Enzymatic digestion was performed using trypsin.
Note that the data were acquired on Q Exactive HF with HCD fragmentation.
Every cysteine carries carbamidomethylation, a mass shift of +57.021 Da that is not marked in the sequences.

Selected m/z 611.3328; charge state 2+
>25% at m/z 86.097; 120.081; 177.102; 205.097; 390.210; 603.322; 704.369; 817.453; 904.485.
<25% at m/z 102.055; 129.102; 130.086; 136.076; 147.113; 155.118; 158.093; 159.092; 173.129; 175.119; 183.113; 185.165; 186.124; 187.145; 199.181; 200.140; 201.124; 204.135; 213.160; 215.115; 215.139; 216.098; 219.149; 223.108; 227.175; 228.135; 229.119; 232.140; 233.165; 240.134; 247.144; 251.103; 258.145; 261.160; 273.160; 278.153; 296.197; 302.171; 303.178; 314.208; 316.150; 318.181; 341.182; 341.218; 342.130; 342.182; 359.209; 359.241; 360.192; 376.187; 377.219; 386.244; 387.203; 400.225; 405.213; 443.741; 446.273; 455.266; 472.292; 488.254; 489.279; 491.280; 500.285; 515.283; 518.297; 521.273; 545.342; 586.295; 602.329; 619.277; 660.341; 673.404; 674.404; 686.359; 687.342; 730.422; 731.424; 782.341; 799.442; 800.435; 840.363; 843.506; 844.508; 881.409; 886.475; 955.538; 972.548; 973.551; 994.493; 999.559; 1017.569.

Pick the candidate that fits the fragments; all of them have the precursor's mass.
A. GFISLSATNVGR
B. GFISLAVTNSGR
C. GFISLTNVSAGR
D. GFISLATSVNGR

C - GFISLTNVSAGR. b and y ion matches: 10 for A, 10 for B, 14 for C and 10 for D.

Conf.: very high
Peak identities: Imm-L/I 86.10, y9 904.49, y7 704.37, Imm-F 120.08, y8 817.45, b2 205.10, a2 177.10, y6 603.32, y4 390.21, b4-H2O 387.20, int IS 201.12, y10 1017.57, b3 318.18, y5 489.28, int IS-CO 173.13, b4 405.21, y1 175.12, y9-H2O 886.48, y3 303.18, int LT 215.14, y2 232.14, b5-H2O 500.29, int IS-H2O 183.11, int LT-CO 187.15, y9-H2O^2 443.74, int FI-CO 233.17, y8-H2O 799.44, int ISL-H2O 296.20, a4 377.22, int FI 261.16, y7-NH3 687.34, parent-H2O^2 602.33, y1-NH3 158.09, int TN 216.10, int VSA-H2O 240.13, int ISL 314.21, y8-H2O^2 400.23, int VSA 258.15, y7-H2O 686.36, y10-H2O 999.56, y2-NH3 215.12, int SLT 302.17, y6-NH3 586.30, b5 518.30
Another precursor seems to contribute: FVELGQVSAIR (2+, m/z 609.85): b2 247.14, y3 359.24, b3 376.19, y4 446.27, y5 545.34, y6 673.40, y7 730.42, y8 843.51, y9 972.55